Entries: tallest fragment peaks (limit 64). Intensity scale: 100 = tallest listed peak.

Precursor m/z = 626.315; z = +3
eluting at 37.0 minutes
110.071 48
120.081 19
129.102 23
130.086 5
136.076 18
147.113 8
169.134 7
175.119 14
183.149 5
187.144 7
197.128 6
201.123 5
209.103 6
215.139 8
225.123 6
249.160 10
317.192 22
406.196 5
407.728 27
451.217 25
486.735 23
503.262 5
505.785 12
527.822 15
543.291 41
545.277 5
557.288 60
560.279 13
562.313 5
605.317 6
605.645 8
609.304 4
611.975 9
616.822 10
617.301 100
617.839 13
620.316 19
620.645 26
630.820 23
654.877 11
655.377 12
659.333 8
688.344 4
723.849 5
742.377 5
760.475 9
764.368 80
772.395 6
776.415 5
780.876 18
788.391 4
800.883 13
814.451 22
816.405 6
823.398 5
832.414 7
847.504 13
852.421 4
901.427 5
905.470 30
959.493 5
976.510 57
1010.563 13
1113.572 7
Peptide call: TLERYLEAHFGGADAAR (99%)
Mods: none | Calculated mass: 1875.9228 Da | Share of listed intensity explained: 64% | Bonds covered: 9 of 16 | Precursor neutral mass: 1875.923 Da
Ions assigned: 110.071 immonium H | 120.081 immonium F | 136.076 immonium Y | 175.119 y1 | 187.144 a2 | 197.128 b2-H2O | 209.103 AH internal | 215.139 b2 | 317.192 y3 | 406.196 YLE internal | 451.217 y9 2+ | 486.735 y10 2+ | 503.262 y5 | 557.288 b9 2+ | 560.279 y6 | 617.301 y7 | 620.316 prec-H2O 3+ | 620.645 prec-NH3 3+ | 630.820 b10 2+ | 659.333 b11 2+ | 764.368 y8 | 780.876 b14 2+ | 901.427 y9 | 905.470 b7 | 976.510 b8 | 1113.572 b9

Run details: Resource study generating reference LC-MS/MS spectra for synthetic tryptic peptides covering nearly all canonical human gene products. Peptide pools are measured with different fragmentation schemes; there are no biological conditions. Sample conditions: run type: standard. The spectra were recorded with HCD fragmentation. No biological sample was used; the peptides were synthesised.